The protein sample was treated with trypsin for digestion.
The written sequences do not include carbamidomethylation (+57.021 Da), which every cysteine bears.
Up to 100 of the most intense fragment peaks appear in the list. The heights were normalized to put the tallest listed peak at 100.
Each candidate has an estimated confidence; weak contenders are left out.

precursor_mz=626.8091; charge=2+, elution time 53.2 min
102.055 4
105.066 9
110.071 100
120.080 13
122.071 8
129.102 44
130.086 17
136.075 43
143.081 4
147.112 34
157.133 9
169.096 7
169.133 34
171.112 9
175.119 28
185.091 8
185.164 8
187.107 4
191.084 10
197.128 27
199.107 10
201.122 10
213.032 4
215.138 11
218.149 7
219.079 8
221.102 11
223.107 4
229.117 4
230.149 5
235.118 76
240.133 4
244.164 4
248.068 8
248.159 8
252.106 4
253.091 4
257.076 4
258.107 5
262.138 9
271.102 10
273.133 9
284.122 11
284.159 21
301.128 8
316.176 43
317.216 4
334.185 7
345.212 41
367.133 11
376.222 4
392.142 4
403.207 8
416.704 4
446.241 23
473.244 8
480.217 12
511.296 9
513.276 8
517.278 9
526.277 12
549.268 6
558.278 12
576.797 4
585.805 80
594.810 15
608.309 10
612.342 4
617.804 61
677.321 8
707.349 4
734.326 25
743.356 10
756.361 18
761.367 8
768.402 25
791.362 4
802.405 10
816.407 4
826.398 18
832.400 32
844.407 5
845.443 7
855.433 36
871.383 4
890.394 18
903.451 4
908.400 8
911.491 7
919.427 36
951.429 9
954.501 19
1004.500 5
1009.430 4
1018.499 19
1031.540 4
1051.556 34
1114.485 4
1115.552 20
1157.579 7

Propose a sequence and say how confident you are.
HPVSPWGM[Oxidation]PTK
Chance of being right: 99%

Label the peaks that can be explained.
{"110.071": "immonium H", "129.102": "y1-H2O", "130.086": "y1-NH3", "147.112": "y1", "230.149": "y2-H2O", "235.118": "b2", "248.159": "y2", "284.159": "int(PVS)", "316.176": "b3-H2O", "334.185": "b3", "345.212": "y3", "403.207": "b4-H2O", "416.704": "y7²⁺", "526.277": "y10-CH4SO²⁺", "549.268": "y5", "558.278": "y10²⁺", "594.810": "precursor-CH4SO²⁺", "617.804": "precursor-H2O²⁺", "743.356": "b7-H2O", "761.367": "b7", "768.402": "y7-CH4SO", "832.400": "y7", "844.407": "b8-CH4SO", "855.433": "y8-CH4SO", "890.394": "b8-H2O", "908.400": "b8", "919.427": "y8", "954.501": "y9-CH4SO", "1018.499": "y9", "1051.556": "y10-CH4SO", "1115.552": "y10"}

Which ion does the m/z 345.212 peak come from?
Ion y3 is the peak at m/z 345.212: the last 3 residues (PTK), charge 1+.

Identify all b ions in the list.
b2, b3, b7 and b8.

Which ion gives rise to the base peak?
Peak at m/z 110.071, assigned immonium H: the immonium ion of histidine.